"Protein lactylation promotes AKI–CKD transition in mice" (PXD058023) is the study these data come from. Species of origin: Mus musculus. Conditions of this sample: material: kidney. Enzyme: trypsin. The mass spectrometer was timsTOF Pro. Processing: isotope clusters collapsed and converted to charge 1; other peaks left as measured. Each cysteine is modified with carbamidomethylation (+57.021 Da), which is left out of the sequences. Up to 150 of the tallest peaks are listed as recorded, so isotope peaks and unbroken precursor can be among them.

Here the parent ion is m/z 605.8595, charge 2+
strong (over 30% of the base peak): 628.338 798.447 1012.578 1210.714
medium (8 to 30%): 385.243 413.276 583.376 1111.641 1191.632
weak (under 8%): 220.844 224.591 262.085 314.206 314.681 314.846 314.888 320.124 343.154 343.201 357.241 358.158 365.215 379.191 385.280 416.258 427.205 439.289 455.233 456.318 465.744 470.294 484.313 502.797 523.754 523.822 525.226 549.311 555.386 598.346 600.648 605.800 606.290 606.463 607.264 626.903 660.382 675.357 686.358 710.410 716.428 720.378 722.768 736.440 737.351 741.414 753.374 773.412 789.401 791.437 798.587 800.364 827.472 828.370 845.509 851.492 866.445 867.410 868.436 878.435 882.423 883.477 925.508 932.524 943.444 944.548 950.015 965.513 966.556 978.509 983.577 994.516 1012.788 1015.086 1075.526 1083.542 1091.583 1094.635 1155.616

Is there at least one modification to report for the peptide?
Yes, it carries hydroxyisobutyrylation on K3.

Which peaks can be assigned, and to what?
y3 +LQR (416.258) | y5 +PD (628.338) | y6 +L (741.414) | y7 +G (798.447) | y8 +K(+86.04) (1012.578) | y9 +V (1111.641) | b3 +VVK(+86.04) (413.276) | b4 +G (470.294) | b5 +L (583.376) | y9-17 (1094.635) | a3 (385.280) | a5 (555.386) | precursor (1210.714) | int. VK(+86.04) (314.206) | int. K(+86.04)GL (385.243) | int. VK(+86.04)GL (484.313)

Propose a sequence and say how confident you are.
VVK(+86.04)GLPDLQR
Confidence: 0.90

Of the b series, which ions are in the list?
b3, b4 and b5.